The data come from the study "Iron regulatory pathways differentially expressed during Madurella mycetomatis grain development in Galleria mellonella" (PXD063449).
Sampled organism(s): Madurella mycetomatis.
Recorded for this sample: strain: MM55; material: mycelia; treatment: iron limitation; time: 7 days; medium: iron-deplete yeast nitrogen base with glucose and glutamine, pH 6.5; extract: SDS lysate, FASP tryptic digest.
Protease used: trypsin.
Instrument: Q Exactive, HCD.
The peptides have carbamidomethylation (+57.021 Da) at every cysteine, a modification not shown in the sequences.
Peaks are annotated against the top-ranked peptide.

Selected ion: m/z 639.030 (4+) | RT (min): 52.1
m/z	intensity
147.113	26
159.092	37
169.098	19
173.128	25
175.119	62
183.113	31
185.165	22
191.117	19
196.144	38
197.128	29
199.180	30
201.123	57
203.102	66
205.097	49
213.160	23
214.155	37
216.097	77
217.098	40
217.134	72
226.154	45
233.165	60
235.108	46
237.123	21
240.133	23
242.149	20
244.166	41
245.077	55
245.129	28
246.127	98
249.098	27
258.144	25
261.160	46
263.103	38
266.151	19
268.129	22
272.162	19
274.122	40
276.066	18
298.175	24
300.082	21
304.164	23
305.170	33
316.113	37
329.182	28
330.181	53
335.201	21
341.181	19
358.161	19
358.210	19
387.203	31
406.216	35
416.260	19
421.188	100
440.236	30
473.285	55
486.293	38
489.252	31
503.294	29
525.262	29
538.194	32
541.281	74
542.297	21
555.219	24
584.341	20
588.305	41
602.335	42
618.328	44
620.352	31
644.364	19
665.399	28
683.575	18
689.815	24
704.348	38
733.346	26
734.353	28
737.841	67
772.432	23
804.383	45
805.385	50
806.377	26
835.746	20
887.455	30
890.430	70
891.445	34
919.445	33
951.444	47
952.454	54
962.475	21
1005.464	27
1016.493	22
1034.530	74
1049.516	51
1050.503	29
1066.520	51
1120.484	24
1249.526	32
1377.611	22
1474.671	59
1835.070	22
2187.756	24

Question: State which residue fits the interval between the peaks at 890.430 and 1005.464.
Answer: Gap 115.034: aspartate (D), residue mass 115.027.

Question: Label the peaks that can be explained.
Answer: y1 +R at 175.119 | y3 +HQ at 440.236 | y4 +T at 541.281 | y5 +Y at 704.348 | y6 +W at 890.430 | y7 +D at 1005.464 | y8 +D at 1120.484 | y9 +E at 1249.526 | y10 +K at 1377.611 | y11 +P at 1474.671 | y11 2+ at 737.841 | b2 +FD at 263.103 | a2 at 235.108 | immonium W at 159.092

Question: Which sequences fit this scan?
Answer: FDDCLDEALPKEDDWYTHQR (very high)